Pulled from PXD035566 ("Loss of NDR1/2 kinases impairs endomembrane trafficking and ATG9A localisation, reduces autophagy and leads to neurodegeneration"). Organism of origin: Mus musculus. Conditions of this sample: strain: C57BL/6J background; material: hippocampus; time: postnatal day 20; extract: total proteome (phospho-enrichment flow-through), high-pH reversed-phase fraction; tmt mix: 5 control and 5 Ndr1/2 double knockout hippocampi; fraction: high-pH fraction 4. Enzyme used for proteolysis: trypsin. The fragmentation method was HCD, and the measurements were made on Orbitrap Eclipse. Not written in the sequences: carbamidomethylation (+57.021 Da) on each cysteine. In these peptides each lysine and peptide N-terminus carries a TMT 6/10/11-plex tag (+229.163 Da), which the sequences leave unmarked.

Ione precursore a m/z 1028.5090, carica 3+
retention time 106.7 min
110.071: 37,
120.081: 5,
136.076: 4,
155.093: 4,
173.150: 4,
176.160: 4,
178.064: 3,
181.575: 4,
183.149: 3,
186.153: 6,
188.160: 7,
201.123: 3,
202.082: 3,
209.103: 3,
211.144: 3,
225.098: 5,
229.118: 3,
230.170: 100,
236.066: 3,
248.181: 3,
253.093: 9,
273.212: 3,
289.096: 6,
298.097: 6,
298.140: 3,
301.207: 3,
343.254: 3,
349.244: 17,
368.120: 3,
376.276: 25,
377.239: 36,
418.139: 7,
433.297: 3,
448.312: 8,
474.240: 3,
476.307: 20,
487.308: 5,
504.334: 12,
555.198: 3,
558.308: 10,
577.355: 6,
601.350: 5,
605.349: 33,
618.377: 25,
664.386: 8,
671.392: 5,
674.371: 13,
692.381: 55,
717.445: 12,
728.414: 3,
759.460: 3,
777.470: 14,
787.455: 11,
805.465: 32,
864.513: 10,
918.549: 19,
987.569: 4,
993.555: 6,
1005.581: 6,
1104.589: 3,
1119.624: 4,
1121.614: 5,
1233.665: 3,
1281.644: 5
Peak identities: 376.276 -> y1, 504.334 -> y2, 618.377 -> y3, 717.445 -> y4, 864.513 -> y5, 993.555 -> y6, 1121.614 -> y7, 1281.644 -> y8, 377.239 -> b1, 476.307 -> b2, 605.349 -> b3, 692.381 -> b4, 805.465 -> b5, 918.549 -> b6, 1005.581 -> b7, 1119.624 -> b8, 1233.665 -> b9, 487.308 -> y2-NH3, 601.350 -> y3-NH3, 1104.589 -> y7-NH3, 674.371 -> b4-H2O, 787.455 -> b5-H2O, 987.569 -> b7-H2O, 349.244 -> a1, 448.312 -> a2, 577.355 -> a3, 664.386 -> a4, 777.470 -> a5, 201.123 -> internal SI, 202.082 -> internal SN, 225.098 -> internal DH-CO, 229.118 -> internal VE, 253.093 -> internal DH, 289.096 -> internal CQ, 298.097 -> internal HC, 368.120 -> internal DDH, 418.139 -> internal CQE, 555.198 -> internal HCQE, 110.071 -> Imm-H, 120.081 -> Imm-F, 230.170 -> cleaved tag
Call: FVESILSNNTTDDHCQEFVNQK
Probability: 99%
Close rivals: none close
Modifications: only the fixed ones
Formula: C127[13C]8H209N33[15N]2O45S
Monoisotopic mass: 3082.5072 Da
Precursor mass error: -0.6 ppm
Matched intensity: 87%
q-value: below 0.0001
Precursor neutral mass: 3082.505 Da